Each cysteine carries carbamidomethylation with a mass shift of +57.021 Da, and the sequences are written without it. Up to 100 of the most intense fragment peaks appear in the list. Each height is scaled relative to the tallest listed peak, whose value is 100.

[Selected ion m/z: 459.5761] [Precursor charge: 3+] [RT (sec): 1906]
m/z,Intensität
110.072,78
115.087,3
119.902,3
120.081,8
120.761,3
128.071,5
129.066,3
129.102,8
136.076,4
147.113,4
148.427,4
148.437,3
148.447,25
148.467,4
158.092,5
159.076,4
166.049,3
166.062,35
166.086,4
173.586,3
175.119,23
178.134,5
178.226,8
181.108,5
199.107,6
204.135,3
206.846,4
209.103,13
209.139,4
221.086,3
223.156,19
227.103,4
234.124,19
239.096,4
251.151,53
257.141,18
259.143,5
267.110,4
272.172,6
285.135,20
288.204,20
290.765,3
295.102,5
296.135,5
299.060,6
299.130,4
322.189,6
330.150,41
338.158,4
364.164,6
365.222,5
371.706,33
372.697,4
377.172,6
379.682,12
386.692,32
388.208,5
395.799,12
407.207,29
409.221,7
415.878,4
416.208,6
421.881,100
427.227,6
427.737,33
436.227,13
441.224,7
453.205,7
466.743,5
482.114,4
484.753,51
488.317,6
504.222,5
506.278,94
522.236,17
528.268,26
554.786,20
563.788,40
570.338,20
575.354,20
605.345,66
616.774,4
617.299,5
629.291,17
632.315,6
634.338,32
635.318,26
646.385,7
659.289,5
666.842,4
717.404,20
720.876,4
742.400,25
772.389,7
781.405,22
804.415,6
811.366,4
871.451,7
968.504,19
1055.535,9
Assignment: IHASPEHVVMTR
Estimated probability: 99%
Mods: none
Matched intensity: 58%
Bond coverage: 10 of 11
Species: Bos taurus
Precursor neutral mass: 1375.706 Da
Specificity: one end was not made by the enzyme
Order taken from the database: M10-T11
Ion assignments: imm. H at 110.072 | y1-NH3 at 158.092 | internal-AS at 159.076 | y1 at 175.119 | internal-HA-CO at 181.108 | internal-PE-CO at 199.107 | internal-HA at 209.103 | a2 at 223.156 | internal-PE at 227.103 | b2 at 251.151 | y2-NH3 at 259.143 | internal-EH at 267.110 | internal-HAS at 296.135 | b3 at 322.189 | internal-PEH at 364.164 | y6^2+ at 371.706 | b7^2+ at 386.692 | y3 at 407.207 | b4 at 409.221 | y11^3+ at 421.881 | b8-H2O^2+ at 427.227 | b8^2+ at 436.227 | y8^2+ at 484.753 | b5 at 506.278 | y9^2+ at 528.268 | y10-H2O^2+ at 554.786 | y10^2+ at 563.788 | y5 at 605.345 | b6-H2O at 617.299 | y11^2+ at 632.315 | b6 at 635.318 | y6 at 742.400 | b8 at 871.451 | y8 at 968.504 | y9 at 1055.535

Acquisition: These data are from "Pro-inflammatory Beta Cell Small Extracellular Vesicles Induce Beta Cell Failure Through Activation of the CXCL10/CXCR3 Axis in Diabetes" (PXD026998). Material from Mus musculus was analysed. The sample: strain: MIN6; material: small extracellular vesicles from beta cells; treatment: pro-inflammatory cytokines. The protease used was trypsin. Note that the data were acquired on Orbitrap Fusion Lumos with HCD fragmentation.